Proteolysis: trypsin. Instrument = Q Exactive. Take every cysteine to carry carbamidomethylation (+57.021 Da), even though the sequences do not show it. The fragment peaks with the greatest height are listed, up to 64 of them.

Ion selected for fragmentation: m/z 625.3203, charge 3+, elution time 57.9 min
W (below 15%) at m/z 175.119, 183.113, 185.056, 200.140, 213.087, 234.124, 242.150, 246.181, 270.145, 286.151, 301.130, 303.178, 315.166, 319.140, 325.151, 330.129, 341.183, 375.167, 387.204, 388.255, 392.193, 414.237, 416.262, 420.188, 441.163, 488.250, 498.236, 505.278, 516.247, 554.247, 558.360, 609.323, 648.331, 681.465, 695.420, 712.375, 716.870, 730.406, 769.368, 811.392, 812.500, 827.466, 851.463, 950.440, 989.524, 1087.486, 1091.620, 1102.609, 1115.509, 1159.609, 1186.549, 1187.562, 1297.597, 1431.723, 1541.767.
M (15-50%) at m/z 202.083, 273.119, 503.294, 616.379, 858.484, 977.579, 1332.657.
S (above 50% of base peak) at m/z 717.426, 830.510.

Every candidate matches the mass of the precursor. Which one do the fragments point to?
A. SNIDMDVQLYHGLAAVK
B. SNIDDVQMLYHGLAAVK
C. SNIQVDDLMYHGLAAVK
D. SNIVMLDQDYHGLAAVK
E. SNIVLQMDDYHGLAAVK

C.

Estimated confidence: almost certain, 99%
Annotation:
185.056: b2-NH3
202.083: b2
242.150: internal-GLA
246.181: y2
315.166: b3
330.129: internal-VDD
388.255: y4
558.360: y6
609.323: y11++
695.420: y7
858.484: y8
989.524: y9
1102.609: y10
1332.657: y12
1431.723: y13
1541.767: y14-H2O
Probably mixed in: TGNFLTISIGAR (2+, m/z 625.35): y1 175.119, b3 273.119, y3 303.178, y4 416.262, b4 420.188, y5 503.294, y6 616.379, y7 717.426, y8 830.510, y9 977.579, y10 1091.620